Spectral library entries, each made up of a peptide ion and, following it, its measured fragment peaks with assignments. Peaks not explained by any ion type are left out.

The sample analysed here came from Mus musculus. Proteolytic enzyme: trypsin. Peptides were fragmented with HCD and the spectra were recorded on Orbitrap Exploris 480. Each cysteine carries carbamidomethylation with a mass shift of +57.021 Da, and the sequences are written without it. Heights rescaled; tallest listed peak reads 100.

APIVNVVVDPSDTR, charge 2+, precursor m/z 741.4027
575.279[100%] [y5] 888.442[95%] [y8]
551.282[82%] [y10++] 169.097[68%] [b2]
1101.551[65%] [y10] 1200.616[50%] [y11]
276.167[45%] [y2] 789.369[44%] [y7]
141.102[39%] [a2] 282.181[37%] [b3]
175.120[37%] [y1] 987.502[36%] [y9]
381.251[28%] [b4]
Reliability: very high, 99%

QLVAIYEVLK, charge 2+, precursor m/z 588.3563
835.492[100%] [y7] 579.351[88%] [prec-H2O++]
934.562[82%] [y8] 651.371[70%] [y5]
214.155[60%] [a2] 764.457[48%] [y6]
324.191[42%] [b3-NH3] 224.140[32%] [b2-H2O]
242.150[30%] [b2] 147.113[27%] [y1]
799.436[23%] [b7-H2O] 395.228[23%] [b4-NH3]
260.197[23%] [y2] 129.102[17%] [y1-H2O]
898.502[17%] [b8-H2O] 359.266[17%] [y3]
341.219[13%] [b3] 488.310[13%] [y4]
392.183[12%] [internal-YEV] 477.232[12%] [internal-AIYE]
323.207[12%] [b3-H2O] 293.114[11%] [internal-YE]
394.245[10%] [b4-H2O] 157.134[10%] [internal-AI-CO]
136.076[9%] [immonium Y] 899.494[8%] [b8-NH3]
130.086[8%] [y1-NH3] 143.118[7%] [internal-VA-CO]
505.266[7%] [internal-IYEV] 185.129[6%] [internal-AI]
171.113[6%] [internal-VA] 225.124[6%] [b2-NH3]
508.315[6%] [b5-NH3] 507.330[5%] [b5-H2O]
1011.587[5%] [b9-H2O] 284.197[5%] [internal-LVA]
670.396[5%] [b6-H2O] 406.195[4%] [internal-IYE]
Reliability: very high, 99%

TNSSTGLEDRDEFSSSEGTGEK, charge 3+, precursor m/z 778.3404
1059.463[100%] [y20++] 921.906[56%] [y17++]
216.098[55%] [b2] 972.430[53%] [y18++]
1015.946[40%] [y19++] 836.849[23%] [y15++]
772.338[21%] [y14++] 881.385[16%] [y9]
303.130[16%] [b3] 1050.460[15%] [y20-H2O++]
794.354[13%] [y8] 147.113[11%] [y1]
893.390[9%] [y16++] 1116.495[9%] [y21++]
199.071[8%] [b2-NH3] 491.250[8%] [y5]
333.178[7%] [y3] 1028.454[7%] [y10]
707.316[7%] [y7] 188.103[6%] [a2]
963.415[6%] [y18-H2O++] 129.102[5%] [y1-H2O]
286.104[5%] [b3-NH3] 372.151[5%] [b4-H2O]
120.081[5%] [immonium F] 198.087[5%] [b2-H2O]
620.291[4%] [y6] 202.082[4%] [internal-NS]
Reliability: very high, 99%

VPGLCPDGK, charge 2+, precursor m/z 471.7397
422.206[100%] [y8++] 746.351[30%] [y7]
204.135[24%] [y2] 129.102[24%] [y1-H2O]
843.403[20%] [y8] 640.276[14%] [internal-PGLCPD]
416.214[13%] [y4] 576.241[9%] [y5]
169.134[9%] [a2] 147.113[8%] [y1]
155.081[8%] [internal-PG] 186.124[7%] [y2-H2O]
428.198[7%] [internal-PGLC] 197.129[6%] [b2]
689.333[6%] [y6] 130.086[5%] [y1-NH3]
268.166[3%] [internal-PGL] 739.344[3%] [b7]
143.118[3%] [internal-GL-CO] 413.199[3%] [y8-H2O++]
559.220[2%] [y5-NH3] 527.268[2%] [b5]
254.151[2%] [b3] 373.121[2%] [internal-CPD]
171.114[1%] [internal-GL] 345.169[1%] [y6++]
Reliability: very high, 99%